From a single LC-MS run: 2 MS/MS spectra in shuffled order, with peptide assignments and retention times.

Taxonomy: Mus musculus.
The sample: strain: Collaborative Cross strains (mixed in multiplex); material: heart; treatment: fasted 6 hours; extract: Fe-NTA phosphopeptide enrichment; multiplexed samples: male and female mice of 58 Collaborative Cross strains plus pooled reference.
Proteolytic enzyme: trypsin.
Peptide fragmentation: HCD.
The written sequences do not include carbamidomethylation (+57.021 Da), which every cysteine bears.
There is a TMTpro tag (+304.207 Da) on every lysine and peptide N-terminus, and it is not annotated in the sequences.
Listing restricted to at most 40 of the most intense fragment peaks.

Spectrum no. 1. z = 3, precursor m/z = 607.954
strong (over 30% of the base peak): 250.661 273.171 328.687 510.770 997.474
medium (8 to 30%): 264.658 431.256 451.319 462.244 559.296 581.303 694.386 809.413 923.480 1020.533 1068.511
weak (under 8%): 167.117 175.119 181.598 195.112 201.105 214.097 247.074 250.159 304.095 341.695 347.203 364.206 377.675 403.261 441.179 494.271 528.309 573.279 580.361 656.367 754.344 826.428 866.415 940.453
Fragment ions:
175.12	y1 +R
347.20	y3 +AT
494.27	y4 +F
581.30	y5 +S
694.39	y6 +L
809.41	y7 +D
940.45	y8 +M
997.47	y9 +G
1068.51	y10 +A
754.34	b4
431.26	b2-H3PO4
528.31	b3-H3PO4
656.37	b4-H3PO4
304.10	internal GMD
Hits:
  GS[Phospho]PQAGMDLSFATR, secure, 99%
Retention time: 72.3 min

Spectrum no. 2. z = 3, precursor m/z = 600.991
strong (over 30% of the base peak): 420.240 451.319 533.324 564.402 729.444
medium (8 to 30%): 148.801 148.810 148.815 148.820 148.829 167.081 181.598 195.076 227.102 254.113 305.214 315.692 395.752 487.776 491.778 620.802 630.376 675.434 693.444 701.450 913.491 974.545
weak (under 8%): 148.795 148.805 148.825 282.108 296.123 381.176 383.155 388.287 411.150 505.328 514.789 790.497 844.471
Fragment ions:
451.32	y1 +K
564.40	y2 +L
693.44	y3 +E
790.50	y4 +P
395.75	y4²⁺
420.24	b1 +D
533.32	b2 +I
630.38	b3 +P
729.44	b4 +V
844.47	b5 +D
675.43	y3-H2O
974.55	y6-H3PO4
487.78	y6-H3PO4²⁺
913.49	b6-H3PO4
505.33	a2
701.45	a4
227.10	internal PE
305.21	cleaved tag
Hits:
  DIPVDS[Phospho]PELK, secure, 99%
Retention time: 74.1 min